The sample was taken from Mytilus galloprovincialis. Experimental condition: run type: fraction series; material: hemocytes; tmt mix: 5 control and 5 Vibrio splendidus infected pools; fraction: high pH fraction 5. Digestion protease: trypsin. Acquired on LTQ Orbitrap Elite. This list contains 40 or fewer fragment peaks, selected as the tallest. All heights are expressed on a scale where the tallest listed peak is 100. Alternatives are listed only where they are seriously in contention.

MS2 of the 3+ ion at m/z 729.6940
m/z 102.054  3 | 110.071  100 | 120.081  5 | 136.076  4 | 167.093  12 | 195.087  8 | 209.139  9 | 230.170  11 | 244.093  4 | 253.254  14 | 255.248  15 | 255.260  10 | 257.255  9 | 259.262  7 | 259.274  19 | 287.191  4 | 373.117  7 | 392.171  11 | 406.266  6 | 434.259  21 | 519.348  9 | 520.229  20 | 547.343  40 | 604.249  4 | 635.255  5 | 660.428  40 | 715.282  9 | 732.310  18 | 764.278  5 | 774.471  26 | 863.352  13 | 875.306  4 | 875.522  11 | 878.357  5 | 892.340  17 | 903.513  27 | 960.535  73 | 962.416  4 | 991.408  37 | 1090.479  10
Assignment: (+229.16)-GFLLNEGHVVC(+57.02)PDC(+57.02)GRQ, secure, 99%
Calculated monoisotopic mass: 2186.0564 Da
Error: +1.7 ppm
Bond coverage: 13 of 16
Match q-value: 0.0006
Source protein: Uncharacterized protein (MGAL_10B031643, A0A8B6FV73)
Location: 571-587
Organism: Mytilus galloprovincialis
Neutral mass: 2186.060 Da
Order not shown by the fragments: C14-Q17
Peak labels:
m/z 102.054  3 = immonium E | 110.071  100 = immonium H | 120.081  5 = immonium F | 136.076  4 = ? | 167.093  12 = int GH-CO | 195.087  8 = int GH | 209.139  9 = ? | 230.170  11 = cleaved tag | 244.093  4 = int NE | 253.254  14 = ? | 255.248  15 = ? | 255.260  10 = ? | 257.255  9 = ? | 259.262  7 = ? | 259.274  19 = ? | 287.191  4 = b1 | 373.117  7 = int C(+57.02)PD | 392.171  11 = ? | 406.266  6 = a2 | 434.259  21 = b2 | 519.348  9 = a3 | 520.229  20 = y4 | 547.343  40 = b3 | 604.249  4 = ? | 635.255  5 = y5 | 660.428  40 = b4 | 715.282  9 = y6-NH3 | 732.310  18 = y6 | 764.278  5 = ? | 774.471  26 = b5 | 863.352  13 = ? | 875.306  4 = y7-NH3 | 875.522  11 = a6 | 878.357  5 = ? | 892.340  17 = y7 | 903.513  27 = b6 | 960.535  73 = b7 | 962.416  4 = ? | 991.408  37 = y8 | 1090.479  10 = y9